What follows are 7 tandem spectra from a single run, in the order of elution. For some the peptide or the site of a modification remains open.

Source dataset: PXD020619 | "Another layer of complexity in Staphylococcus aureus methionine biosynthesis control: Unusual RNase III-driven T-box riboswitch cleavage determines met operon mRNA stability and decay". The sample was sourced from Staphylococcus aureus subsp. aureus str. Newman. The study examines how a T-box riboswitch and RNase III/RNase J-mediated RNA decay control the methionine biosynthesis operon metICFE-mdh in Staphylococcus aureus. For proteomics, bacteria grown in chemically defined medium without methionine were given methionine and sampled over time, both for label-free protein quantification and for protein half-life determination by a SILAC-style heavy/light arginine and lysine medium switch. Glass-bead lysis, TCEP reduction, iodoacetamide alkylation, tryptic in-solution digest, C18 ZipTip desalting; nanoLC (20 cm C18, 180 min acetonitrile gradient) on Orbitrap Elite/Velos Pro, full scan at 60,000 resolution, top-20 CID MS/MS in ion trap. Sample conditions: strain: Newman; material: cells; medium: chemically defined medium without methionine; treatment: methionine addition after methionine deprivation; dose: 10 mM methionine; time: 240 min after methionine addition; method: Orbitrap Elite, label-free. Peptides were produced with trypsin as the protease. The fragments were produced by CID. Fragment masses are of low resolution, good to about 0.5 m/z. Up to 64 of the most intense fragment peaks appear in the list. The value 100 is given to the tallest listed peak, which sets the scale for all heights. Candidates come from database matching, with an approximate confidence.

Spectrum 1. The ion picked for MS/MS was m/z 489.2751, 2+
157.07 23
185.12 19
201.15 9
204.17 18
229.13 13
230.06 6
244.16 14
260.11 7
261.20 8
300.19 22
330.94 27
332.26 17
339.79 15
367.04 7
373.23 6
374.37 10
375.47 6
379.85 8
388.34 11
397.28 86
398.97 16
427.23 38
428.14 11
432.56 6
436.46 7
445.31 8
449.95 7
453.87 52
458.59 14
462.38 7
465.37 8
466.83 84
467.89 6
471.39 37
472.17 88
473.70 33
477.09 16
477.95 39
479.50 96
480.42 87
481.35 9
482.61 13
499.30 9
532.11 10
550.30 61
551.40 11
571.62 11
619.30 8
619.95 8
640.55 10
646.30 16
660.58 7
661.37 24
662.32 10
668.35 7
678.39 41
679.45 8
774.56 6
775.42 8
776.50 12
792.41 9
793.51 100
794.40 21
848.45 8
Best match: unknown
Neutral mass: 976.536 Da

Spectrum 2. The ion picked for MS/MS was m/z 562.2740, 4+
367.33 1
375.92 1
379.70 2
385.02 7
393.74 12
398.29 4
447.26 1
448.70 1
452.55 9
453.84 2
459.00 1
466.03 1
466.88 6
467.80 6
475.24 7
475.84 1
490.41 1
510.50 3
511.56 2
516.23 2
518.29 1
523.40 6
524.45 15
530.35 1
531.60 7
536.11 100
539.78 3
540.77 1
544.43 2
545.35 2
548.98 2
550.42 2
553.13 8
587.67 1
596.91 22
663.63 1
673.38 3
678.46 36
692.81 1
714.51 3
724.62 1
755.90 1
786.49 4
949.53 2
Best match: TREGNDLYFEMSDSGVIK[Carbamidomethyl]K 15%; or TREGNDLYFEM[Carbamidomethyl]SDSGVIKK 10%; or TREGNDLYFEMSD[Carbamidomethyl]SGVIKK 5%
Neutral mass: 2245.067 Da
Marked peaks under the best match:
678.46	b11^2+
393.74	b7^2+
475.24	b8^2+
539.78	b9-18^2+
673.38	b6
548.98	b9^2+

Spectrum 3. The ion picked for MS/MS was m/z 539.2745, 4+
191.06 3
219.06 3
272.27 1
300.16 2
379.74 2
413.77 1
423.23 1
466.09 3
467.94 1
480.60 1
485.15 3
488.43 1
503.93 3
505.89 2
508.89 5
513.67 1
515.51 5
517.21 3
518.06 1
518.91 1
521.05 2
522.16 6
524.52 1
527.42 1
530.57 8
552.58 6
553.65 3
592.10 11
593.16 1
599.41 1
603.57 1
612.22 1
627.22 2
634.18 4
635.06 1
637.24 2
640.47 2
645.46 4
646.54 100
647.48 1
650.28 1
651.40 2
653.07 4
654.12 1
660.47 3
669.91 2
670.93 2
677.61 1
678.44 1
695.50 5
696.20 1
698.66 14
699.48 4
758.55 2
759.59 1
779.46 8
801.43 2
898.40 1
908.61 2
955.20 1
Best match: SSLHHQALN[Deamidated]DYEISQAIVK 45%; or SSLHHQ[Deamidated]ALNDYEISQAIVK 35%
Neutral mass: 2153.069 Da
Marked peaks under the best match:
698.66	b12^2+
645.46	y6
758.55	y7

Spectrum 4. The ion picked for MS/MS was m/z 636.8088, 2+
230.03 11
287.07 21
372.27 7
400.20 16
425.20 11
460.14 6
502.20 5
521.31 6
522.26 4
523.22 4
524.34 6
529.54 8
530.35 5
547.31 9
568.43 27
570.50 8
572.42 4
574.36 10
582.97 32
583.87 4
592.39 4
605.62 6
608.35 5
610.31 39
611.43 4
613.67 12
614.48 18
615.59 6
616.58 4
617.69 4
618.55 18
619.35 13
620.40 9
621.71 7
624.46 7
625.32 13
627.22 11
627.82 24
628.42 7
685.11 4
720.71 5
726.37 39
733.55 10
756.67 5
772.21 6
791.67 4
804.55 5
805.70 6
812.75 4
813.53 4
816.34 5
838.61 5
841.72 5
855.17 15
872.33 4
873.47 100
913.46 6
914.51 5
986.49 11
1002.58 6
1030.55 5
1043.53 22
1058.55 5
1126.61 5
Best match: NN[Deamidated]GLFTTVYDK 75%; or N[Deamidated]NGLFTTVYDK 25%
Neutral mass: 1271.603 Da
Marked peaks under the best match:
873.47	y7
726.37	y6
627.82	precursor-18^2+
1043.53	y9
287.07	b3
400.20	b4
625.32	y5
986.49	y8
425.20	y3
230.03	b2
547.31	b5
372.27	a4
524.34	y4
608.35	y5-17
1126.61	b10

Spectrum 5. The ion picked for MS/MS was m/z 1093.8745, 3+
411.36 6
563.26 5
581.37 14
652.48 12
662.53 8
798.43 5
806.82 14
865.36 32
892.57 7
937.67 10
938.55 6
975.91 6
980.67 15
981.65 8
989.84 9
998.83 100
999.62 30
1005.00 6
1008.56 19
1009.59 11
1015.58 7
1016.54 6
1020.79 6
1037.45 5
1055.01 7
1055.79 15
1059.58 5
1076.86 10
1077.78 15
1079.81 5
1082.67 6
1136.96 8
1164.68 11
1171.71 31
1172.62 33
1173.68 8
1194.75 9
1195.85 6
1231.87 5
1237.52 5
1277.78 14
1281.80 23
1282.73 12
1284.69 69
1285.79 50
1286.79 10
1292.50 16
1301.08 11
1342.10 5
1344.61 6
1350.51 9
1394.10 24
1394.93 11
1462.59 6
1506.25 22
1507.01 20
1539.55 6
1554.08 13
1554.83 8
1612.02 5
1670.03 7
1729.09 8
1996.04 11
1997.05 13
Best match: [Carbamidomethyl]-IVSHSVQEAYLPTGEGC[Carbamidomethyl]LSVDDNVAGLVHR 55%; or IVSH[Carbamidomethyl]SVQEAYLPTGEGC[Carbamidomethyl]LSVDDNVAGLVHR 15%
Neutral mass: 3278.602 Da
Marked peaks under the best match:
998.83	y19^2+
1284.69	b11
1285.79	b11 iso1
865.36	y8
1171.71	b10
1394.10	y26^2+
1281.80	y12
1008.56	b9
980.67	y9
806.82	y15^2+
581.37	y5 or b5
1997.05	y19 iso1
1282.73	y12 iso1
652.48	y6
1009.59	b9 iso1
1301.08	y24^2+
1996.04	y19
937.67	b8
1350.51	y25^2+ or b25^2+
989.84	y19-18^2+
1194.75	y11
662.53	b6-18
1136.96	y21^2+
1554.83	y14
981.65	y9 iso1
1055.01	y20^2+
411.36	y3
1462.59	y27^2+
1195.85	y11 iso1
938.55	b8 iso1
1612.02	y15
1037.45	y29^3+

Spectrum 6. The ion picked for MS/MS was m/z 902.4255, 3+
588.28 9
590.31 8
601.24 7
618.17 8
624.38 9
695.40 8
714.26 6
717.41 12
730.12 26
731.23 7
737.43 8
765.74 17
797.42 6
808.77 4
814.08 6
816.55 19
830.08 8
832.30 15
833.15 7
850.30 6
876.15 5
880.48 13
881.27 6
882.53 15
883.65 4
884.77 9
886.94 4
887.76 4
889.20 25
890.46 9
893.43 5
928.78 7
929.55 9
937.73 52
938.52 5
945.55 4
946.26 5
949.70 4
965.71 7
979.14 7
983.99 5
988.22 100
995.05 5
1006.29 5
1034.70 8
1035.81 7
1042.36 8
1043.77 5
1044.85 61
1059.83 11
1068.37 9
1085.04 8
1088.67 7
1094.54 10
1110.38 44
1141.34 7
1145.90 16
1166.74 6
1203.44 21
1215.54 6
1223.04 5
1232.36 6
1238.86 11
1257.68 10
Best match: [Carbamidomethyl]-GDADAMITGGTEAPITHMAIAGFSASR 60%; or GD[Carbamidomethyl]ADAMITGGTEAPITHMAIAGFSASR 5%
Neutral mass: 2704.255 Da
Marked peaks under the best match:
988.22	y20^2+
1044.85	y21^2+
937.73	y19^2+
1110.38	y22^2+
730.12	y14^2+
889.20	b9
1203.44	y24^2+
765.74	y15^2+
1145.90	y23^2+
832.30	b8
880.48	y17^2+
1238.86	y25^2+
624.38	y6 or b13^2+
618.17	b6
830.08	y16^2+
695.40	y7
833.15	b8 iso1
946.26	b10

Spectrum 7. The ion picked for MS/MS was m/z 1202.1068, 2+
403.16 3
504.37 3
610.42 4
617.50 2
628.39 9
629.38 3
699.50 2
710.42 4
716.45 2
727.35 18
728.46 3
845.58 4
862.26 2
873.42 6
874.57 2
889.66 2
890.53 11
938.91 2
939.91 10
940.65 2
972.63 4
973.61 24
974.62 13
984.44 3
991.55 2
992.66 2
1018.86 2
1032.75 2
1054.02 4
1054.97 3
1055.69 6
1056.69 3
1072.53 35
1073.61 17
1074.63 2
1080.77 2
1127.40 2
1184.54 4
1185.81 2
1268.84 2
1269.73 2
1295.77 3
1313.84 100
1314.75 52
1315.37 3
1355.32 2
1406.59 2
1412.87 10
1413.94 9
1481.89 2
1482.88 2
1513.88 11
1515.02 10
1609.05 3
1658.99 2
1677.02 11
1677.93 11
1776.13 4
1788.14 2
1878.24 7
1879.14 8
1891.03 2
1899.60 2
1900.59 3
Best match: [Carbamidomethyl]-VGGELDVYTVPELEEVLTPMR 65%
Neutral mass: 2402.199 Da
Marked peaks:
1313.84	y11
1314.75	y11 iso1
1072.53	b10-18
973.61	b9-18
727.35	b7
1073.61	b10-18 iso1
974.62	y8
1677.02	y14
1677.93	y14 iso1
890.53	b8
1513.88	y13
1515.02	y13 iso1
1412.87	y12
628.39	b6
1413.94	y12 iso1
710.42	b7-17
1776.13	y15
610.42	b6-18
845.58	y7
504.37	y4
728.46	b7 iso1
1295.77	y11-18
629.38	b6 iso1
1891.03	y16
991.55	b9
1658.99	y14-18
716.45	y6
617.50	y5